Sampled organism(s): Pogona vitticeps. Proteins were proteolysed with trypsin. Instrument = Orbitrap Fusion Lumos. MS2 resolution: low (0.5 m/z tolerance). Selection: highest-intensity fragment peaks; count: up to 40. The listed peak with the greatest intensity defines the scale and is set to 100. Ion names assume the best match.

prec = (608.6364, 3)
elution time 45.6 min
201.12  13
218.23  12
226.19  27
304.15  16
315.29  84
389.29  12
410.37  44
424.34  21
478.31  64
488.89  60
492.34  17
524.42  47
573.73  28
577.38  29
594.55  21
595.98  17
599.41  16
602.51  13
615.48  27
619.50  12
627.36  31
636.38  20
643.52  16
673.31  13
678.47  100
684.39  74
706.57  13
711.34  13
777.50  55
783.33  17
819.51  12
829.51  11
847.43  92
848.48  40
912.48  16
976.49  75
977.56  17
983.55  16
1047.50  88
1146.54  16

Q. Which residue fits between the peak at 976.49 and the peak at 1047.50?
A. The step is 71.01; alanine (A) has residue mass 71.04 and matches it.

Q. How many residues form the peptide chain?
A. 16 residues in total.

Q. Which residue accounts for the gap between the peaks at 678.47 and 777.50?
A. The spacing comes out at 99.03. That corresponds to valine (V), residue mass 99.07.

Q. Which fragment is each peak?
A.
218.23 → y2 +KA
315.29 → y3 +P
478.31 → y4 +Y
577.38 → y5 +V
678.47 → y6 +T
777.50 → y7 +V
389.29 → y7(2+)
599.41 → y11(2+)
304.15 → b2 +M(+15.99)R
627.36 → b5 +PPE
684.39 → b6 +G
847.43 → b7 +Y
424.34 → b7(2+)
976.49 → b8 +E
488.89 → b8(2+)
1047.50 → b9 +A
524.42 → b9(2+)
1146.54 → b10 +V
573.73 → b10(2+)
829.51 → b7-18
615.48 → b11-18(2+)
201.12 → b3(2+) or y2-17

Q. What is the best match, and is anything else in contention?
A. M(+15.99)RPPEGYEAVTVYPKA
Confidence in the match: secure, 99%

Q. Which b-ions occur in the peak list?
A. b2, b5, b6, b7, b8, b9 and b10.

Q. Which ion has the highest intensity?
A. Assignment for m/z 678.47: y6, i.e. the last 6 residues (TVYPKA), charge 1+.